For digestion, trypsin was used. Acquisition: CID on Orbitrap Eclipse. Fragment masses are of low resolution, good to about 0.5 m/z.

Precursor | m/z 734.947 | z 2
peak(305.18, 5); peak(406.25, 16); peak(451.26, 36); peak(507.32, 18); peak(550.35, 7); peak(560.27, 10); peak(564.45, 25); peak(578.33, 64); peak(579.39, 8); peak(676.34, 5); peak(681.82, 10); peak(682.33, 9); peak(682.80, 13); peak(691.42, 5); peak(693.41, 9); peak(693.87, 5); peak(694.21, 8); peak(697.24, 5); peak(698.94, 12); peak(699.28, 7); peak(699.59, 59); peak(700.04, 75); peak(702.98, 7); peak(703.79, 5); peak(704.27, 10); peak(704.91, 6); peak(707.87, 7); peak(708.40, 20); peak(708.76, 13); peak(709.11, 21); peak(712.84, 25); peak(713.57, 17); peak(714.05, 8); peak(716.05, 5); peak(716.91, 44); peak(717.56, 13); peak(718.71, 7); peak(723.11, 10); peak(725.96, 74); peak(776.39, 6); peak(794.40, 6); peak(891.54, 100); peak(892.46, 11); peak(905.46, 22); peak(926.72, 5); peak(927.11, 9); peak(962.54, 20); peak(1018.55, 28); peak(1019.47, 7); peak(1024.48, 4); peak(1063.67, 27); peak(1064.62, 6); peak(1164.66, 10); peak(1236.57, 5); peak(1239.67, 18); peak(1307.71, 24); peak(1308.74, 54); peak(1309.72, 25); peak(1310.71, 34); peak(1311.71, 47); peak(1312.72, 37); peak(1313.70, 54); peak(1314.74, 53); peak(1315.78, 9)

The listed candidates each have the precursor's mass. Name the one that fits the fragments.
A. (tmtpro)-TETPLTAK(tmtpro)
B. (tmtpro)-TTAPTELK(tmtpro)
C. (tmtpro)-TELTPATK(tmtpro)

Candidate B.

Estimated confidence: confident, 99%
Annotation: 406.25 = b1; 451.26 = y1; 507.32 = b2; 550.35 = a3; 560.27 = b3-H2O; 564.45 = y2; 578.33 = b3; 579.39 = b3 isotope; 676.34 = y3-NH3; 693.41 = y3; 725.96 = p-H2O 2+; 776.39 = b5; 794.40 = y4; 891.54 = y5; 892.46 = y5 isotope; 905.46 = b6; 962.54 = y6; 1018.55 = b7; 1019.47 = b7 isotope; 1063.67 = y7; 1064.62 = y7 isotope